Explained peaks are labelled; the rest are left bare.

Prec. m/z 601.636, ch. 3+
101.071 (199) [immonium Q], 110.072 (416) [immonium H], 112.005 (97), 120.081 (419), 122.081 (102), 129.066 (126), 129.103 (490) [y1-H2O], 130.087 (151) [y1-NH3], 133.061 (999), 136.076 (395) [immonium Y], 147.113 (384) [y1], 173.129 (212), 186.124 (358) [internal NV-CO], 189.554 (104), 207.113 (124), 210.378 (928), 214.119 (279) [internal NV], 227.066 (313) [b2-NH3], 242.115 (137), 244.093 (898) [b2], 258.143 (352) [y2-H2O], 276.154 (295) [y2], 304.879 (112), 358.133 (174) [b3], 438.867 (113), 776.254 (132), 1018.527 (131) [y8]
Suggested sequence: DQNVSIQHSYLLEEK (prob. 90%)
Share of listed intensity explained: 57%
Bond coverage: 5 of 14
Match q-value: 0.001
Source protein: Uncharacterized peptidase YtmA (ytmA, O34493)
Protein's organism: Bacillus subtilis
Precursor neutral mass: 1801.886 Da

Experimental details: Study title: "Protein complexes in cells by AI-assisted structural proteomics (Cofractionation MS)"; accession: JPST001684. Species: Bacillus subtilis subsp. subtilis str. 168. Sample conditions: strain: 168. The proteins underwent trypsin digestion. The measurements were made on Q Exactive.